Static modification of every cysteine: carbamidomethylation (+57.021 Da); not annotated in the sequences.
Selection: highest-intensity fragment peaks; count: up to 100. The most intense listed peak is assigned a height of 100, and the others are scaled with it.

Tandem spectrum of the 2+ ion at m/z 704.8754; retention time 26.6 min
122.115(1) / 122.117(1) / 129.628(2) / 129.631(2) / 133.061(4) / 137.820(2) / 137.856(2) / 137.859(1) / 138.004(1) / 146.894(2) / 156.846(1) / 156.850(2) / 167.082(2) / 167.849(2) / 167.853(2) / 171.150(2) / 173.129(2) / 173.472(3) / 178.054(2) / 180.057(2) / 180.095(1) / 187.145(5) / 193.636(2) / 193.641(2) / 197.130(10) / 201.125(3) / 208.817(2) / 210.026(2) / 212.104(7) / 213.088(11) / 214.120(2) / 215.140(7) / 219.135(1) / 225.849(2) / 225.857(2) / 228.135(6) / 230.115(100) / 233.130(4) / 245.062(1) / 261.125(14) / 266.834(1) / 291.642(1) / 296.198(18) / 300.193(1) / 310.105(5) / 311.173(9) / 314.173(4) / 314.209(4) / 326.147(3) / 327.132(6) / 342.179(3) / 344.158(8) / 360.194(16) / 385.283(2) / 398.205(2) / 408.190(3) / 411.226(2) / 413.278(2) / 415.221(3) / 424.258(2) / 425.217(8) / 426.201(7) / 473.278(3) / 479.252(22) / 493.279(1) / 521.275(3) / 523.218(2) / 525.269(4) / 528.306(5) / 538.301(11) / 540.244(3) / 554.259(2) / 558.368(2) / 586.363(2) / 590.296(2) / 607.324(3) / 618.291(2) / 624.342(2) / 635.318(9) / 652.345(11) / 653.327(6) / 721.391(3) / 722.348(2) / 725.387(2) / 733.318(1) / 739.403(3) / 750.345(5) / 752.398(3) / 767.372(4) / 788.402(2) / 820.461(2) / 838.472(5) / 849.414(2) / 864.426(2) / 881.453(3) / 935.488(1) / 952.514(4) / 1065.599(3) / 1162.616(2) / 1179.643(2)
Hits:
  ITVVDPNVNLNPN - very strong
PTMs: none; Elemental formula: C61H101N17O21; Calculated mass: 1407.7358 Da; Precursor mass error: +0.3 ppm; Precursor neutral mass: 1407.736 Da; Cleavage: one end was not made by the enzyme; Order not shown by the fragments: I1-T2, P6-N7
Ions assigned: 133.061: y1, 230.115: y2, 344.158: y3, 881.453: y8, 215.140: b2, 314.209: b3, 413.278: b4, 528.306: b5, 739.403: b7, 838.472: b8, 952.514: b9, 1065.599: b10, 1179.643: b11, 212.104: y2-H2O, 213.088: y2-NH3, 326.147: y3-H2O, 327.132: y3-NH3, 554.259: y5-NH3, 653.327: y6-NH3, 767.372: y7-NH3, 864.426: y8-NH3, 197.130: b2-H2O, 296.198: b3-H2O, 721.391: b7-H2O, 820.461: b8-H2O, 935.488: b9-NH3, 1162.616: b11-NH3, 187.145: a2, 385.283: a4, 173.129: int. TV-CO, 201.125: int. TV, 214.120: int. NV, 228.135: int. NL, 300.193: int. TVV, 311.173: int. PNV, 314.173: int. VVD, 342.179: int. NLN, 411.226: int. VVDP, 415.221: int. TVVD, 425.217: int. PNVN, 426.201: int. VDPN, 538.301: int. PNVNL, 652.345: int. PNVNLN

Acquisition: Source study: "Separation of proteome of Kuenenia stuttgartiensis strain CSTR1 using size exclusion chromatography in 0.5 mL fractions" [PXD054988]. The sample is from Candidatus Kuenenia stuttgartensis. Experimental condition: run type: fraction series; strain: CSTR1; material: cell extract; extract: size exclusion fraction F4 (0.5 mL); fraction: F4. Digestion enzyme: trypsin. Tandem mass spectra were obtained on Orbitrap Fusion by means of HCD fragmentation.